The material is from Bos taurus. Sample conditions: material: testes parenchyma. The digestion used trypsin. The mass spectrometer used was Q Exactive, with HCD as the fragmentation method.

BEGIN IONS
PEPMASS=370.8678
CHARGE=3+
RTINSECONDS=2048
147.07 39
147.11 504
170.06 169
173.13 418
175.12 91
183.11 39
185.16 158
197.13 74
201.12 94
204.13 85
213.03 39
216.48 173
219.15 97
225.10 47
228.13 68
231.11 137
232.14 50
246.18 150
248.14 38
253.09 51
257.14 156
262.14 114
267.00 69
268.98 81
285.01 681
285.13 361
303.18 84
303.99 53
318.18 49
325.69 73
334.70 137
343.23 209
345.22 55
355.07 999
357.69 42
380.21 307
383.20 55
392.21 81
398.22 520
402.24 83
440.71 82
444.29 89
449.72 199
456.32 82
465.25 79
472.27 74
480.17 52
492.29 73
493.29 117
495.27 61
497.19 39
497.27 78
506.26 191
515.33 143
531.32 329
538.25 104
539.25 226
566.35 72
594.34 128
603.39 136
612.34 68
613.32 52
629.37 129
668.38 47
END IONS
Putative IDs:
1. VLDDHSVIGR, probability 0.99
Calculated monoisotopic mass: 1109.5829 Da
Precursor mass error: -1.2 ppm
Intensity explained: 17%
Cleavages seen: 9 of 9
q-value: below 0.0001
Source protein: Selenocysteine-specific elongation factor (EEFSEC, A0AAA9TPD5)
Organism: Bos taurus
Neutral mass: 1109.582 Da
Order not fixed by the main ion series: none
Matched peaks:
175.12,y(1)+
185.16,a(2)+
232.14,y(2)+
325.69,y(6)-H2O++
334.70,y(6)++
345.22,y(3)+
383.20,y(7)-H2O++
392.21,y(7)++
440.71,y(8)-H2O++
444.29,y(4)+
449.72,y(8)++
506.26,y(9)++
531.32,y(5)+
668.38,y(6)+